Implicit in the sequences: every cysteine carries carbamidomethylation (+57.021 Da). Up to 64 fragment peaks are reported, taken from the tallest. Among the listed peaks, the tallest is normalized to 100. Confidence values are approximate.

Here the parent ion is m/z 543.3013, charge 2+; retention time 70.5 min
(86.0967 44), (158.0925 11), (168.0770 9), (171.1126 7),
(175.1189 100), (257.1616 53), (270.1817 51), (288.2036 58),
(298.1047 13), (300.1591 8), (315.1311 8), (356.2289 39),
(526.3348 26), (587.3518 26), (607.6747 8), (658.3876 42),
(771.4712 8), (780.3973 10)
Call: QGELAALDLR
Estimated confidence: 0.99
PTMs: none; Elemental formula: C46H80N14O16; Precursor mass error: +0.3 ppm; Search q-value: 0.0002; Protein match: Pyridoxal phosphate homeostasis protein (MLI01_10810, A0A4Y4B3K5); Residues: 75-84; Measured neutral mass: 1084.588 Da; Order not shown by the fragments: Q1-E3, A6-D8
Fragment matches:
175.1189 y1 +R
288.2036 y2 +L
587.3518 y5 +ALD
658.3876 y6 +A
771.4712 y7 +L
315.1311 b3 +QGE
168.0770 b2-H2O
298.1047 b3-NH3
780.3973 b8-H2O
158.0925 a2
86.0967 immonium L/I

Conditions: The sample derives from Microbacterium sp. Sample details: strain: Viu2A. The digesting enzyme was trypsin. Measured on Q Exactive HF.